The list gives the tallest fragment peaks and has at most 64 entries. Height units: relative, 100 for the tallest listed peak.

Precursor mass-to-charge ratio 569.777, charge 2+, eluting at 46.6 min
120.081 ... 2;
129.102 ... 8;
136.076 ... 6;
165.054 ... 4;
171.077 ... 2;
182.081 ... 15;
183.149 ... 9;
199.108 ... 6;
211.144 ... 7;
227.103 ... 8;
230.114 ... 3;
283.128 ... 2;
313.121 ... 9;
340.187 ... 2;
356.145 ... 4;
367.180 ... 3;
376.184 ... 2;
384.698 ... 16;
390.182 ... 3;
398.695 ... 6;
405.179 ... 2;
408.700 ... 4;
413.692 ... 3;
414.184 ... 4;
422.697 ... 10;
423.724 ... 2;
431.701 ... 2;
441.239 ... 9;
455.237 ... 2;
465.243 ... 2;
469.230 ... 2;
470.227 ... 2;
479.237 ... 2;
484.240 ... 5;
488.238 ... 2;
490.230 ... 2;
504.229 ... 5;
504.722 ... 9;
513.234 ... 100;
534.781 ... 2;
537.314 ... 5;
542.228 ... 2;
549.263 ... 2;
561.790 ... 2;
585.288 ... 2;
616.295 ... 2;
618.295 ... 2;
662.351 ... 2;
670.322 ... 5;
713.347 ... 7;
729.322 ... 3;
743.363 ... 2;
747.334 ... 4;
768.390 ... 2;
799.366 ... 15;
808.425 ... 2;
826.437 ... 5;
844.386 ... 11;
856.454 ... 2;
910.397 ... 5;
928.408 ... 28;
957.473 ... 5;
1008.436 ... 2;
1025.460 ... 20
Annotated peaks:
| m/z | ion |
|---|---|
| 182.081 | y1 |
| 313.121 | y2 |
| 542.228 | y4 |
| 670.322 | y5 |
| 799.366 | y6 |
| 928.408 | y7 |
| 1025.460 | y8 |
| 513.234 | y8++ |
| 211.144 | b2 |
| 340.187 | b3 |
| 469.230 | b4 |
| 826.437 | b7 |
| 957.473 | b8 |
| 479.237 | b8++ |
| 910.397 | y7-H2O |
| 1008.436 | y8-NH3 |
| 504.229 | y8-H2O++ |
| 504.722 | y8-NH3++ |
| 808.425 | b7-H2O |
| 183.149 | a2 |
| 199.108 | PE-CO internal |
| 227.103 | PE internal |
| 230.114 | TQ internal |
| 356.145 | PEE internal |
| 484.240 | PEEK internal |
| 488.238 | EEKT internal |
| 585.288 | PEEKT internal |
| 713.347 | PEEKTQ internal |
| 136.076 | Imm-Y |
Proposed peptide: LPEEKTQMY
Estimated probability: 0.99
Molecular formula: C50H79N11O17S; Theoretical neutral mass: 1137.5376 Da; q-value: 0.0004; Source protein: Aldehyde oxidase (AOX1, Q06278); Species: Homo sapiens; Neutral mass: 1137.539 Da; Order not shown by the fragments: T6-Q7

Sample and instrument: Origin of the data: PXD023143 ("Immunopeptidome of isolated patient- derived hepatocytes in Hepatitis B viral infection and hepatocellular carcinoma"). The sample under study is from Homo sapiens. Conditions of this sample: extract: HLA-I bound peptides (immunoprecipitation). Sample preparation did not include digestion with a protease. The measurements used Orbitrap Fusion Lumos as the mass spectrometer and HCD for fragmentation.